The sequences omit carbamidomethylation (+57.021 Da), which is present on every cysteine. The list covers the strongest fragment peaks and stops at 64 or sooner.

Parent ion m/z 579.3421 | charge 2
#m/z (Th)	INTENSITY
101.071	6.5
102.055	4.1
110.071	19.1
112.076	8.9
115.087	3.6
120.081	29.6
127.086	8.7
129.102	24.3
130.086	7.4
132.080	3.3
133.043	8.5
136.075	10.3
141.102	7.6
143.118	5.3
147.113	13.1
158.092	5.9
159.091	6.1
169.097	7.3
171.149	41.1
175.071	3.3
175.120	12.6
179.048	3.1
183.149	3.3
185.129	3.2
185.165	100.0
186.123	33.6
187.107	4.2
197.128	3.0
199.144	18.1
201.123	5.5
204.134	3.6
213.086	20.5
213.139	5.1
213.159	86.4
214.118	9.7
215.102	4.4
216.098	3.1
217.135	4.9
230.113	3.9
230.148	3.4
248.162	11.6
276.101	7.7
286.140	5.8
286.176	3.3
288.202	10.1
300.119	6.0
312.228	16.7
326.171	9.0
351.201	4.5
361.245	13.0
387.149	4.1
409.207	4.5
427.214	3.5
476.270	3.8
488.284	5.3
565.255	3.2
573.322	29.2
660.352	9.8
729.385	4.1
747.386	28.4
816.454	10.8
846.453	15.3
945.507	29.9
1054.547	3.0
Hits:
#1 LVVVSSPDLTK: 0.99
Modifications: none
Molecular formula: C52H92N12O17
Share of listed intensity explained: 61%
Bond coverage: 9 of 10
Precursor neutral mass: 1156.670 Da
Residues whose order the peaks leave open: L1-V2
Matched peaks: 129.102 -> y1-H2O, 130.086 -> y1-NH3, 147.113 -> y1, 169.097 -> internal-VS-H2O, 171.149 -> internal-VV-CO, 175.071 -> internal-SS, 185.165 -> a2, 187.107 -> internal-VS, 199.144 -> internal-VV, 213.086 -> internal-PD, 213.159 -> b2, 230.148 -> y2-H2O, 248.162 -> y2, 286.176 -> internal-VVS, 300.119 -> internal-SPD, 312.228 -> b3, 326.171 -> internal-PDL, 361.245 -> y3, 387.149 -> internal-SSPD, 427.214 -> internal-PDLT, 476.270 -> y4, 573.322 -> y5, 660.352 -> y6, 729.385 -> y7-H2O, 747.386 -> y7, 846.453 -> y8

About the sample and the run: Enzymatic digestion was performed using trypsin. Spectra were acquired on Q Exactive.